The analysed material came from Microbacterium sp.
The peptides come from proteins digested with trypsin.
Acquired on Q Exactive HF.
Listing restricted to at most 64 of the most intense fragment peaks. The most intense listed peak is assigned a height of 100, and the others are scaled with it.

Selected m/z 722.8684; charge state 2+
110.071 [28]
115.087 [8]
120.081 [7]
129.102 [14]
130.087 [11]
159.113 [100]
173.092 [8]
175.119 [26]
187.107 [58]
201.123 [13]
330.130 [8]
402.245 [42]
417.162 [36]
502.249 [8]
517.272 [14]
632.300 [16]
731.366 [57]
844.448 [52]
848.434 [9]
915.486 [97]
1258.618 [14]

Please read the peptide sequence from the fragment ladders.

The precursor has m/z 722.8684 and charge 2+, which gives a neutral mass of 1443.722 Da.

y series (read from the C-terminus; start 19.018, water plus a proton):
y1 175.119: +156.101 = R
y ion 402.245: +227.126 = a gap that may be A + R, or L/I + N, or Q + V (this step gives no order)
y ion 517.272: +115.027 = D
y ion 632.300: +115.028 = D
y ion 731.366: +99.066 = V
y ion 844.448: +113.082 = L/I
y ion 915.486: +71.038 = A
y ion 1258.618: +343.132 = a gap that this step does not resolve
Going from the last y ion to the whole peptide (MH+): 186.11 = a gap that may be S + V (this step gives no order)

Stepping through the b ions from the N-terminus, beginning from a proton (1.007):
b2 187.107: +186.100 = a gap that may be S + V (this step gives no order)
b4 417.162: +230.055 = a mass that would fit D + D

The complement of y 915.486 lies 113.09 from b 417.162: L/I

Partial sequence: <gap 186.100><gap 230.055>LALVDD<gap 227.126>R. Mass does not tell L from I, so L stands for either.

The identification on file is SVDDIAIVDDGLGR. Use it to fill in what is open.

SV accounts for the 186.100 gap (calc. 186.100).
DD accounts for the 230.055 gap (calc. 230.054).
GLG accounts for the 227.126 gap (calc. 227.127).
Peptide mass: 1443.721 Da (calculated).

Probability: 99%
Labelled peaks:
  159.11 a2
  175.12 y1
  187.11 b2
  330.13 int(VDD)
  402.25 y4
  417.16 b4
  517.27 y5
  632.30 y6
  731.37 y7
  844.45 y8
  915.49 y9
  1258.62 y12